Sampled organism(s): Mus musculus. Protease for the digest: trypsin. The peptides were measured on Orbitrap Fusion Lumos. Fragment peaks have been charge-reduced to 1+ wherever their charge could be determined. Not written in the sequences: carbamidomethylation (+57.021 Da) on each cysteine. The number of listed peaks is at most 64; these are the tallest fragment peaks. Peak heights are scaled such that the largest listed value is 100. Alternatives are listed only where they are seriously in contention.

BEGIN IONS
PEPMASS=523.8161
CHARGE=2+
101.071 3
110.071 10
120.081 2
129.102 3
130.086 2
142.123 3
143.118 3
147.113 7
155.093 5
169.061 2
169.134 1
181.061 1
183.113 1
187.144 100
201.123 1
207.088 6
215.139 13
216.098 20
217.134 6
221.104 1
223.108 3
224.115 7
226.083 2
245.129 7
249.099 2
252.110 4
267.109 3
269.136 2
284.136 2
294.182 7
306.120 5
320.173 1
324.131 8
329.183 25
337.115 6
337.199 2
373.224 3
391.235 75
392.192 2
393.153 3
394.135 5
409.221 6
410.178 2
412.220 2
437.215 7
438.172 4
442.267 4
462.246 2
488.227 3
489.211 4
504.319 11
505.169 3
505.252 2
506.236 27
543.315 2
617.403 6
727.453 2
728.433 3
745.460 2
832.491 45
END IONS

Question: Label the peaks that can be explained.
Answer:
mz,ion
147.113,y1 +K
294.182,y2 +F
391.235,y3 +P
504.319,y4 +I
617.403,y5 +I
745.460,y6 +Q
832.491,y7 +S
215.139,b2 +TI
543.315,b5 +SQI
129.102,y1-18
130.086,y1-17
373.224,y3-18
728.433,y6-17
412.220,b4-18
187.144,a2
183.113,int(IS-18)
201.123,int(IS)
216.098,int(SQ)
217.134,int(PF-28)
245.129,int(PF)
329.183,int(ISQ)
442.267,int(ISQI)
101.071,imm Q
120.081,imm F

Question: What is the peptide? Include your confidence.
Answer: TISQIIPFK, very high

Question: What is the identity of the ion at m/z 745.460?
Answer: m/z 745.460 is identified as y6, representing the last 6 residues (QIIPFK), charge 1+.